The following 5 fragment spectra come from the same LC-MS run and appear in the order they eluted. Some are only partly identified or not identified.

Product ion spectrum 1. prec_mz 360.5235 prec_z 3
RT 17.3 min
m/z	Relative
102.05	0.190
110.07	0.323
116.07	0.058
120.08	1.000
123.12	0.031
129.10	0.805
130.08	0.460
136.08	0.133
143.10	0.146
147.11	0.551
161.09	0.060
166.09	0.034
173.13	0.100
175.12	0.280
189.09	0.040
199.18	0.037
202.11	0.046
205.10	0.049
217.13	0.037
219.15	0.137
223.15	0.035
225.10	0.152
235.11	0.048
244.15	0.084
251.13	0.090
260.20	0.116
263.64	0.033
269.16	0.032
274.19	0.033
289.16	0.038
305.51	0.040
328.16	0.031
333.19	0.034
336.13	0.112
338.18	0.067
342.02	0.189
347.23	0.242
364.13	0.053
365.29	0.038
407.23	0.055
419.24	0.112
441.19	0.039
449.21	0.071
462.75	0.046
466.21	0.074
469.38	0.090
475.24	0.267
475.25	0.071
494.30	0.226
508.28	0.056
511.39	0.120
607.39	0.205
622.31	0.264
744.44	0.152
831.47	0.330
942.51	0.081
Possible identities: {"M(ox)TSHLFSLK": 0.99}
Intensity explained: 49%
Peak identities:
147.11  y1
260.20  y2
347.23  y3
494.30  y4
607.39  y5
744.44  y6
831.47  y7
129.10  y1-H2O
407.23  y7-H2O++
338.18  internal SHL
110.07  immonium H
120.08  immonium F

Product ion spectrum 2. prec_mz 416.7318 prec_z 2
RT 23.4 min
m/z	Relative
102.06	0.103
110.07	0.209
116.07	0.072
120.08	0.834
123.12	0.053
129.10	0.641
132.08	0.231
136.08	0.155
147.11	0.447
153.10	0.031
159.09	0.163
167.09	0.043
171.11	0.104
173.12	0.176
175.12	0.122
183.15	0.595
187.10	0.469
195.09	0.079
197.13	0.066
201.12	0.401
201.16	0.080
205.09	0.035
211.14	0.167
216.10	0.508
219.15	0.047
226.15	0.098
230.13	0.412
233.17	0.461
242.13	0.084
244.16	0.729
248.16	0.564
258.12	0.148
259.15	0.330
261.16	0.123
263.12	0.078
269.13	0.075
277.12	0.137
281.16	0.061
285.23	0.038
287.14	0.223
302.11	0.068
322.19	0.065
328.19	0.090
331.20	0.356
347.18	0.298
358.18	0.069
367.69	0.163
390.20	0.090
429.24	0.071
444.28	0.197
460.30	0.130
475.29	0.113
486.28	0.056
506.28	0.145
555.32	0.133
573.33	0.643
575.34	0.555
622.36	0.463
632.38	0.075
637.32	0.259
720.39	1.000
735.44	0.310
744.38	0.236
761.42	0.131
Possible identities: unassigned

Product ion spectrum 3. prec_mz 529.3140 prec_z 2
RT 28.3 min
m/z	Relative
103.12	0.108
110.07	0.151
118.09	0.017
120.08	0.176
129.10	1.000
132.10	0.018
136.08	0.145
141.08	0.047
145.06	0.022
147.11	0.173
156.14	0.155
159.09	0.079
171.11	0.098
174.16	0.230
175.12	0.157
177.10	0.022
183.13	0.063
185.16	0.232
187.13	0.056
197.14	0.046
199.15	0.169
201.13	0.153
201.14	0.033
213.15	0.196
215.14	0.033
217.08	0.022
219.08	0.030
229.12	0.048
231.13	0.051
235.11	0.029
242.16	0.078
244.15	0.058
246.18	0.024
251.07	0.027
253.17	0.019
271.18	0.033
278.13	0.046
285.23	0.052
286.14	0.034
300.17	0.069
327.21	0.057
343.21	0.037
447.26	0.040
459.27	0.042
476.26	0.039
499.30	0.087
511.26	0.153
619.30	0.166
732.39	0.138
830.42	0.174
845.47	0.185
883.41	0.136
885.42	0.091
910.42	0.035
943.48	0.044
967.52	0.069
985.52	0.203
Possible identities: unknown

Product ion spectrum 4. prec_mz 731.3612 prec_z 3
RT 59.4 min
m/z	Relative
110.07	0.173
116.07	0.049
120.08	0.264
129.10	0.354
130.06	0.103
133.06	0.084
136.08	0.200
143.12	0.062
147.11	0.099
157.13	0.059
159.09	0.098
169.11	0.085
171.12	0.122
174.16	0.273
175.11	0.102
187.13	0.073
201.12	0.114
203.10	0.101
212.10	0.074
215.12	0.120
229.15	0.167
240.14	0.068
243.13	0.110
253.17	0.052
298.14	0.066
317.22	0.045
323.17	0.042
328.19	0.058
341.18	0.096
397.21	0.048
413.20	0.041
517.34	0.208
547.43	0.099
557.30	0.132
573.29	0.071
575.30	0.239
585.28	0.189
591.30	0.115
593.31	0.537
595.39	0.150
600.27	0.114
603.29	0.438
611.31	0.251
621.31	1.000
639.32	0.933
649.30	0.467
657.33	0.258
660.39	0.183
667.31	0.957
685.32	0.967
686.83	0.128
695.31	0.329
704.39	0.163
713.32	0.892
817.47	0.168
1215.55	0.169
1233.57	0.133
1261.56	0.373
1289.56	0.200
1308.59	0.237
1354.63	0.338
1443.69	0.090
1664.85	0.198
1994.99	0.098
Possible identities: unidentified

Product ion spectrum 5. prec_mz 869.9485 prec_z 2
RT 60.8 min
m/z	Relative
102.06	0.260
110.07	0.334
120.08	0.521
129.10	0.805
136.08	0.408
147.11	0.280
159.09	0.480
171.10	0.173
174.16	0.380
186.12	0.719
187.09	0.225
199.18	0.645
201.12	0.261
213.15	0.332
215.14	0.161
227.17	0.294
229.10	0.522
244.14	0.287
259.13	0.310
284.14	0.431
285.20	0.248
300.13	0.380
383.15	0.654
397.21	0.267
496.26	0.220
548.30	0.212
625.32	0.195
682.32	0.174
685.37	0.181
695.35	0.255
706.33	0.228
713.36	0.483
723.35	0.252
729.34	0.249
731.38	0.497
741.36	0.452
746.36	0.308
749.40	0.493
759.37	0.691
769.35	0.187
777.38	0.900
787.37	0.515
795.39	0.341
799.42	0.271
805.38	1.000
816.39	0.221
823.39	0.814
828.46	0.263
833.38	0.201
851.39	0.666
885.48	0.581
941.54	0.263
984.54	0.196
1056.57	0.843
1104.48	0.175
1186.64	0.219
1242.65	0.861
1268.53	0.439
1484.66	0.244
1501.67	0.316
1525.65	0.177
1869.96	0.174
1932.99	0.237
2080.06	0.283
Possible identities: not identified

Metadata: Digestion: trypsin.